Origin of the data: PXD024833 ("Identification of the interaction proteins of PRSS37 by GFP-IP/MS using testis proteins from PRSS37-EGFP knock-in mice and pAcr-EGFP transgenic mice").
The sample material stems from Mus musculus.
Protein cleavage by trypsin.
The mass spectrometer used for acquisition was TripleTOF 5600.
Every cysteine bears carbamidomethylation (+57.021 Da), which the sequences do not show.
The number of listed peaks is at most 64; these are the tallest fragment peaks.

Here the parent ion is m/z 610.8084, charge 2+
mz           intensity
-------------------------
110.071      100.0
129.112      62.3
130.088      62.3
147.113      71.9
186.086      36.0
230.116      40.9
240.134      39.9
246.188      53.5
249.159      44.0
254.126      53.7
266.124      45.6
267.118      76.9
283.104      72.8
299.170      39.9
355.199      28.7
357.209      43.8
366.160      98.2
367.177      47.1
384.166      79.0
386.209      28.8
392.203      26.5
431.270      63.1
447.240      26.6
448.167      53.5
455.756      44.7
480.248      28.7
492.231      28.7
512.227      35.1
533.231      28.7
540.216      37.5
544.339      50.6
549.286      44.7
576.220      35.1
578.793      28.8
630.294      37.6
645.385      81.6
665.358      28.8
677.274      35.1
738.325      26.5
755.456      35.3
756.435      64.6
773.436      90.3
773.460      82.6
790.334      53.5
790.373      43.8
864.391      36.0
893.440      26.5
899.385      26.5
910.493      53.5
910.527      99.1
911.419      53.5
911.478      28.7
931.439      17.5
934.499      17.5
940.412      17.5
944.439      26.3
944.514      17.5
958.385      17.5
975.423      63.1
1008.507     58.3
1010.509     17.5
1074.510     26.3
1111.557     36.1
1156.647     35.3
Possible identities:
- M(ox)YHQTLGQVK	0.99
Mods: oxidation on M1; Explained intensity: 38%; Bond coverage: 6 of 9; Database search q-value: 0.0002; Protein's organism: Mus musculus
Ion assignments: 147.113 [y1] | 544.339 [y5] | 645.385 [y6] | 773.460 [y7] | 910.527 [y8] | 455.756 [y8^2] | 448.167 [b3] | 576.220 [b4] | 677.274 [b5] | 975.423 [b8] | 1074.510 [b9] | 130.088 [y1-NH3] | 357.209 [y3-NH3] | 756.435 [y7-NH3] | 447.240 [y8-NH3^2] | 384.166 [b3-CH4SO] | 512.227 [b4-CH4SO] | 1010.509 [b9-CH4SO] | 299.170 [internal LGQ] | 110.071 [H immonium]